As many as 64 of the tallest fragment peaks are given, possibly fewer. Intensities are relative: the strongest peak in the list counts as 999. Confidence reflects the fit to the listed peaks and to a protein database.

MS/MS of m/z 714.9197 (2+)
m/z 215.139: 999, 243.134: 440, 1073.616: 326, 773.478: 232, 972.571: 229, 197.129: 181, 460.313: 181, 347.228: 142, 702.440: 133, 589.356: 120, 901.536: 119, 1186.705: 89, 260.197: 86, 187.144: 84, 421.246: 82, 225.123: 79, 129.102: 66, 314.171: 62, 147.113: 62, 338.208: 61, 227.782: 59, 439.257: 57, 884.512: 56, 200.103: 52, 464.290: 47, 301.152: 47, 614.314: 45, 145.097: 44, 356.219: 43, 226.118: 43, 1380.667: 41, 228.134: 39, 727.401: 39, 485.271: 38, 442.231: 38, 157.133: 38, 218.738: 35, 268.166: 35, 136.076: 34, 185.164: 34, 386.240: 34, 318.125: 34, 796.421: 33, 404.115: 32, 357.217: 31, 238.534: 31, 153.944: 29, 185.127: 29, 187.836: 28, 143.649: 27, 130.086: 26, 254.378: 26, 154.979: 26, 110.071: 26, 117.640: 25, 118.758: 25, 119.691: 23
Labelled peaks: 147.11 is y1, 260.20 is y2, 347.23 is y3, 460.31 is y4, 589.36 is y5, 702.44 is y6, 773.48 is y7, 901.54 is y8, 972.57 is y9, 1073.62 is y10, 1186.71 is y11, 243.13 is b2, 356.22 is b3, 727.40 is b7, 129.10 is y1-H2O, 130.09 is y1-NH3, 884.51 is y8-NH3, 225.12 is b2-H2O, 338.21 is b3-H2O, 439.26 is b4-H2O, 215.14 is a2, 157.13 is internal AL-CO, 185.13 is internal AL, 200.10 is internal AQ, 301.15 is internal TAQ, 314.17 is internal ALE, 442.23 is internal QALE
Top candidate: EILTAQALELSLK
Conf.: very high
Formula: C64H113N15O21; Calculated mass: 1427.8235 Da; Intensity explained: 75%; Backbone bonds with an ion: 11 of 12; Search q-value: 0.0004; Precursor neutral mass: 1427.825 Da; Order not fixed by the main ion series: E1-I2

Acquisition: The enzyme used for digestion was trypsin. The peptides were measured on Q Exactive.